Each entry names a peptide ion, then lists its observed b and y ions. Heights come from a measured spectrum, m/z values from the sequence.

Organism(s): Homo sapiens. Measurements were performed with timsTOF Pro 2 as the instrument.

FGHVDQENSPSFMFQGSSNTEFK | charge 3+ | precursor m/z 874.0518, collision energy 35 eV
(342.156 30) b3+
(407.180 34) b7++
(423.224 36) y3+
(435.204 33) y8++
(441.224 40) b4+
(499.233 100) y9++
(507.717 62) b9++
(524.271 27) y4+
(556.244 15) b10++
(556.251 27) b5+
(572.767 32) y10++
(599.760 33) b11++
(638.287 43) y11++
(638.314 45) y5+
(673.294 40) b12++
(684.310 21) b6+
(725.346 30) y6+
(738.814 62) b13++
(803.864 36) y14++
(812.348 60) b14++
(812.378 22) y7+
(813.353 29) b7+
(847.380 28) y15++
(869.400 88) y8+
(876.378 78) b15++
(904.888 27) b16++
(927.396 21) b8+
(997.458 69) y9+
(1014.428 18) b9+
(1048.942 29) b19++
(1099.466 33) b20++
(1140.000 39) y20++
(1144.527 49) y10+
(1163.987 34) b21++
(1198.512 16) b11+
(1237.521 34) b22++
(1275.567 7) y11+
(1345.581 14) b12+

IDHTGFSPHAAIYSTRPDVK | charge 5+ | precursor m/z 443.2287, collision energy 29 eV
(366.177 42) b3+
(467.225 38) b4+
(524.246 41) b5+
(567.770 63) b11++
(575.317 100) y10++
(614.362 53) y5+
(671.315 39) b6+
(715.410 35) y6+
(758.347 55) b7+
(802.442 34) y7+
(965.505 8) y8+
(1149.626 38) y10+

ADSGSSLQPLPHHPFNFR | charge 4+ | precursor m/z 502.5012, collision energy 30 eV
(409.209 53) y6++
(477.738 62) y7++
(505.189 37) b6+
(526.265 11) y8++
(582.807 55) y9++
(583.299 27) y4+
(618.273 43) b7+
(631.333 40) y10++
(680.352 100) y5+
(817.410 42) y6+
(954.469 50) y7+
(1051.522 28) y8+
(1261.659 27) y10+

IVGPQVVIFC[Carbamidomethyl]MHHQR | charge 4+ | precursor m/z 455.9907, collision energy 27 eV
(303.178 38) y2+
(440.236 25) y3+
(508.221 100) y7++
(564.763 50) y8++
(577.295 48) y4+
(594.361 24) b6+
(614.297 40) y9++
(663.832 34) y10++
(708.336 40) y5+
(776.387 41) y12++
(868.367 54) y6+
(1015.435 27) y7+
(1227.587 30) y9+

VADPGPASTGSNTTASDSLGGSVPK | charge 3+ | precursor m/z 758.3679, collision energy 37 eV
(244.166 90) y2+
(286.140 70) b3+
(430.266 37) y4+
(440.214 60) b5+
(487.287 7) y5+
(509.264 61) y11++
(537.267 85) b6+
(544.309 100) y6+
(559.788 55) y12++
(608.304 60) b7+
(610.312 54) y13++
(657.393 61) y7+
(695.336 86) b8+
(739.360 32) y16++
(744.425 77) y8+
(796.384 66) b9+
(853.405 68) b10+
(859.452 54) y9+
(917.445 63) y20++
(940.437 52) b11+
(946.484 45) y10+
(994.482 56) y22++
(1017.521 47) y11+
(1054.480 5) b12+
(1118.569 59) y12+
(1219.616 55) y13+
(1327.612 30) b15+
(1333.659 40) y14+

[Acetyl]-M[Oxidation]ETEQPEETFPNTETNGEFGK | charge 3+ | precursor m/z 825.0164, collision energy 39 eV
(319.096 45) b2+
(351.203 40) y3+
(420.144 51) b3+
(480.245 64) y4+
(537.267 52) y5+
(549.186 69) b4+
(597.275 51) y11++
(651.310 60) y6+
(677.245 41) b5+
(721.333 67) y13++
(752.357 54) y7+
(774.297 43) b6+
(881.400 49) y8+
(898.902 5) y16++
(962.932 46) y17++
(982.448 64) y9+
(1096.491 57) y10+
(1133.430 50) b9+
(1193.543 100) y11+
(1280.499 30) b10+

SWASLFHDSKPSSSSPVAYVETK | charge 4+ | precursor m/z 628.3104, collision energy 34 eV
(274.119 55) b2+
(377.203 42) y3+
(405.224 37) y7++
(453.750 54) y8++
(476.271 47) y4+
(627.814 14) y12++
(628.807 59) b11++
(639.335 44) y5+
(672.323 63) b12++
(676.341 59) y13++
(692.340 51) b6+
(710.372 38) y6+
(809.440 33) y7+
(829.399 16) b7+
(906.493 100) y8+
(909.947 62) y17++

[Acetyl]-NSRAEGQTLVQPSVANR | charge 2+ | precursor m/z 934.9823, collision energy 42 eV
(546.299 83) y5+
(643.352 74) y6+
(771.411 69) y7+
(1098.554 100) b10+
(1226.612 55) b11+
(1410.697 8) b13+

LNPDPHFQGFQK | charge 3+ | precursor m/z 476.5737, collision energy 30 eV
(240.134 32) y4++
(422.240 44) y3+
(446.227 69) y7++
(475.230 35) b8++
(479.261 42) y4+
(494.754 49) y8++
(600.793 100) y10++
(607.320 55) y5+
(674.326 48) b6+
(754.388 48) y6+
(821.394 38) b7+
(891.447 51) y7+
(988.500 34) y8+

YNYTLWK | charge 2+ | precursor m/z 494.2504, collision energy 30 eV
(278.114 89) b2+
(333.192 62) y2+
(441.177 27) b3+
(446.276 37) y3+
(547.324 51) y4+
(710.387 82) y5+
(824.430 100) y6+
(841.388 65) b6+